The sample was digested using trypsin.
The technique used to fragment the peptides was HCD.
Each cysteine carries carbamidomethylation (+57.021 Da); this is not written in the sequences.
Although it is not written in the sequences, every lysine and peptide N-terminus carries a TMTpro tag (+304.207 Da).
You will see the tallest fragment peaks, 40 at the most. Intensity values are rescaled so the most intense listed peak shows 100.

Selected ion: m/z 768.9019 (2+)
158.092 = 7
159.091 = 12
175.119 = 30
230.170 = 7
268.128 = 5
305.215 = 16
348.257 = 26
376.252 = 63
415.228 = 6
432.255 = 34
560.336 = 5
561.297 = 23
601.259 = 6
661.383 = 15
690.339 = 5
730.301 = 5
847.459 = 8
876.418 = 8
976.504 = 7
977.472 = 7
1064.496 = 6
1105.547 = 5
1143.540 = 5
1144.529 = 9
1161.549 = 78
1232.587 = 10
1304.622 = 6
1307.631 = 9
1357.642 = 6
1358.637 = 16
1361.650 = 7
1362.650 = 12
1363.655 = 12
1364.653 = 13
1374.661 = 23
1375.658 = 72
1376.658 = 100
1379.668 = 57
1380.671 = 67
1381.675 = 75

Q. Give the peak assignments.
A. 1161.549 [y10] | 376.252 [b1] | 432.255 [y4] | 175.119 [y1] | 348.257 [a1] | 561.297 [y5] | 305.215 [tag ion] | 661.383 [b4] | 159.091 [immonium W] | 1144.529 [y10-NH3] | 847.459 [b5] | 876.418 [y7] | 158.092 [y1-NH3] | 976.504 [b6] | 977.472 [y8] | 415.228 [y4-NH3] | 601.259 [internal PSTWE] | 1064.496 [y9] | 1105.547 [b7] | 1143.540 [y10-H2O] | 690.339 [y6] | 560.336 [b3] | 730.301 [internal PSTWEE]

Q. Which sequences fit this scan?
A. APSTWEESGLR, very high